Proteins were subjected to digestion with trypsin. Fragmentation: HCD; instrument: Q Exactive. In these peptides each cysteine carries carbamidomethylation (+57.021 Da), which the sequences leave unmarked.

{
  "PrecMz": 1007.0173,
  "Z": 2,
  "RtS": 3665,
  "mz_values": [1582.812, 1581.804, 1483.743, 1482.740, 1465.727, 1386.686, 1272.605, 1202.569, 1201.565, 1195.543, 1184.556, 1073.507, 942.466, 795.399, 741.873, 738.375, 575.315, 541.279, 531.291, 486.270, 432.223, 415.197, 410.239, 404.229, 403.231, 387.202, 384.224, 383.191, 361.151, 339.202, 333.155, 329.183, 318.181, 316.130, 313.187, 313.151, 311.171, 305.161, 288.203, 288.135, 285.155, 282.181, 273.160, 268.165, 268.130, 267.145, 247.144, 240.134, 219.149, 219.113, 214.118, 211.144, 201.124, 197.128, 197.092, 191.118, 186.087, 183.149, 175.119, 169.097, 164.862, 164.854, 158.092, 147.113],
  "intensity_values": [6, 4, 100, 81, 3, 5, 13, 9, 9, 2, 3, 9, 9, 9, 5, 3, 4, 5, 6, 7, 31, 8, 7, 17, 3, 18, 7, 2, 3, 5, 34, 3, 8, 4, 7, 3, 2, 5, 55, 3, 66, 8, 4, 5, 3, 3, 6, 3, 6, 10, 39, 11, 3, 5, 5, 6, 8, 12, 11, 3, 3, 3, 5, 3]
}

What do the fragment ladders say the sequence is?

Precursor m/z 1007.0173 at 2+ works out to 2012.020 Da neutral mass.

y series (read from the C-terminus; start 19.018, water plus a proton):
y1 175.119: +156.101 = R
y2 288.203: +113.084 = L/I
y3 403.231: +115.028 = D
y5 575.315: +172.084 = a gap that could be A + T
y6 738.375: +163.060 = Y
y7 795.399: +57.024 = G
y8 942.466: +147.067 = F
y9 1073.507: +131.041 = M
y10 1201.565: +128.058 = Q
y11 1272.605: +71.040 = A
y13 1482.740: +210.135 = a gap that could be L/I + P
y14 1581.804: +99.064 = V
Subtract the last y ion from the whole peptide (MH+): 431.22 = residues not identified by this step

Stepping through the b ions from the N-terminus, beginning from a proton (1.007):
b2 214.118: +213.111 = a gap that could be G + R, or N + V
b3 285.155: +71.037 = A
b4 432.223: +147.068 = F
b5 531.291: +99.068 = V

Sequence with mass gaps: {213.111}AFV{210.135}AQMFGY{172.084}DLR. Any L could be I.

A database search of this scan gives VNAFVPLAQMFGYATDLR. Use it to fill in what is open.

Gap 213.111 -> VN (213.111)
Gap 210.135 -> PL (210.137)
Gap 172.084 -> AT (172.085)
The peptide's calculated mass is 2012.019 Da.

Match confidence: very high, 99%
Labelled peaks:
  1483.743 y(13) iso1
  1482.740 y(13)
  285.155 b(3)
  288.203 y(2)
  214.118 b(2)
  333.155 int. NAF
  432.223 b(4)
  404.229 a(4)
  1272.605 y(11)
  183.149 int. PL-CO
  211.144 int. PL
  175.119 y(1)
  219.113 int. AF
  795.399 y(7)
  1202.569 y(10) iso1
  1073.507 y(9)
  1201.565 y(10)
  942.466 y(8)
  282.181 int. PLA
  186.087 int. NA
  415.197 b(4)-NH3
  318.181 int. AFV
  410.239 int. PLAQ
  486.270 y(4)-H2O
  313.187 int. LAQ
  247.144 int. FV
  191.118 int. AF-CO
  219.149 int. FV-CO
  531.291 b(5)
  1582.812 y(14) iso1
  541.279 int. PLAQM
  197.092 b(2)-NH3
  741.873 y(13) 2+
  158.092 y(1)-NH3
  197.128 int. VP
  575.315 y(5)
  1581.804 y(14)
  268.130 b(3)-NH3
  738.375 y(6)
  403.231 y(3)
  267.145 b(3)-H2O